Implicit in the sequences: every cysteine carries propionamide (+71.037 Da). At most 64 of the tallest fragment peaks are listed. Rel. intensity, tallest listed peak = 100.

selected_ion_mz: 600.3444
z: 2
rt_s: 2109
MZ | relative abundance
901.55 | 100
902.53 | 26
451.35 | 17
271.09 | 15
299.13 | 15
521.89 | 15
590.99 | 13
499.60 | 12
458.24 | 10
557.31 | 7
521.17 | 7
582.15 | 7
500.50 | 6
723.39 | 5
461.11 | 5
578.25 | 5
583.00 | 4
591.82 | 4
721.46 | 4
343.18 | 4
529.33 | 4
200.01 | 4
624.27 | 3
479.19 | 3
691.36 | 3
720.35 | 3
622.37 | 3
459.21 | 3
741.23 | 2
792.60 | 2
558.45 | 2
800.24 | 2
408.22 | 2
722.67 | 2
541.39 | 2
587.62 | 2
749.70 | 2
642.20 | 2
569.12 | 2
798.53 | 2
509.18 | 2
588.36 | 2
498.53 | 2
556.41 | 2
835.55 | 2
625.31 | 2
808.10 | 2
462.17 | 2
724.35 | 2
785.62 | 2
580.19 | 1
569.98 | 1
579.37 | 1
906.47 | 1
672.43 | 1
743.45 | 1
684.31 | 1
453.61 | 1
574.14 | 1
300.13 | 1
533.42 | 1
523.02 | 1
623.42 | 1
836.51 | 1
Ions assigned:
200.01	b3+
271.09	a4+
299.13	b4+
408.22	y3+
451.35	y8++
461.11	y4-H2O+
479.19	y4+
529.33	y10++
578.25	y5+
579.37	y5+ isotope
590.99	parent-H2O++
622.37	b7+
623.42	b7+ isotope
691.36	y6+
721.46	b8+
792.60	b9+
901.55	y8+
902.53	y8+ isotope
Interpretation: AAGVPIIVAM[+15.9949]NK
Estimated confidence: 0.99
PTMs: oxidation on M10 | Bond coverage: 7 of 11 | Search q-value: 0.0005 | Precursor neutral mass: 1198.674 Da | Order taken from the database: P5-I6, M10-K12

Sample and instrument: Sample conditions: run type: fraction series; organism: Methanosaeta and Candidatus Velamenicoccus archaeovorus (enrichment culture); material: cells; medium: methanogenic medium with limonene as carbon source; fraction: gel slice 01. Enzyme used for proteolysis: trypsin. MS/MS on LTQ Orbitrap Velos, fragmentation by CID. Fragments were measured at unit resolution, so match them within 0.5 m/z.